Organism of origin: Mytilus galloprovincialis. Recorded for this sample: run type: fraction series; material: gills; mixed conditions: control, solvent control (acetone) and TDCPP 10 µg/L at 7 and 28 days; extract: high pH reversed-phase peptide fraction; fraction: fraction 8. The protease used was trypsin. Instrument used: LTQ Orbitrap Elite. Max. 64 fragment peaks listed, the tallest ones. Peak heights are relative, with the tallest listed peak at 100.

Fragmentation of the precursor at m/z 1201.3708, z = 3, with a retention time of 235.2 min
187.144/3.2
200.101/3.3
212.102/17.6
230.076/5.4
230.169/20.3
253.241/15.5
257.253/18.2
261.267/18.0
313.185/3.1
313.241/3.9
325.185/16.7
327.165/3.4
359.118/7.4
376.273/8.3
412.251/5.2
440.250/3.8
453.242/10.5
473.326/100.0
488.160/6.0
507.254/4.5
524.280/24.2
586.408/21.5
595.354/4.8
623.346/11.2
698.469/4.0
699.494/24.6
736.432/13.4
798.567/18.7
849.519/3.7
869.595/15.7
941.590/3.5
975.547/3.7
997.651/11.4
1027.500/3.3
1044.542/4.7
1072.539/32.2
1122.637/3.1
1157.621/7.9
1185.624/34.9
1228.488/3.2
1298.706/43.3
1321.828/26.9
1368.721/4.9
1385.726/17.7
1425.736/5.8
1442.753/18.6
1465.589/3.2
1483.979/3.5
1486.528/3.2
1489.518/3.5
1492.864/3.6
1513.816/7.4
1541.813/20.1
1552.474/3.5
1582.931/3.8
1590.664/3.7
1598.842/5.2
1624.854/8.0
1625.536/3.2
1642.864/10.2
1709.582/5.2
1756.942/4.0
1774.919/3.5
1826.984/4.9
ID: NDEELNK[+229.1629]LLSGVTIAQGGVLPNIQAVLLPK[+229.1629]
How sure: 0.99
PTMs: a TMT 6/10/11-plex tag on K7 and a TMT 6/10/11-plex tag on K30 | Monoisotopic mass: 3601.0860 Da | Cleavages seen: 19 of 29 | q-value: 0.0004 | Order not fixed by the main ion series: N1-D2, L5-K7, I14-A15, Q16-L20, P21-I23
Peak assignments: 200.101 = int AQ, 212.102 = int PN, 230.076 = b2, 230.169 = whole tag, 313.185 = int IAQ, 325.185 = int LPN, 359.118 = b3, 376.273 = y1, 412.251 = int IQAV, 453.242 = int PNIQ, 473.326 = y2, 488.160 = b4, 524.280 = int PNIQA, 586.408 = y3, 623.346 = int PNIQAV, 698.469 = int LNK[+229.1629]L, 699.494 = y4, 798.567 = y5, 869.595 = y6, 997.651 = y7, 1044.542 = a7, 1072.539 = b7, 1157.621 = a8, 1185.624 = b8, 1298.706 = b9, 1321.828 = y10, 1368.721 = b10-NH3, 1385.726 = b10, 1425.736 = b11-NH3, 1442.753 = b11, 1541.813 = b12, 1624.854 = b13-H2O, 1642.864 = b13, 1826.984 = b15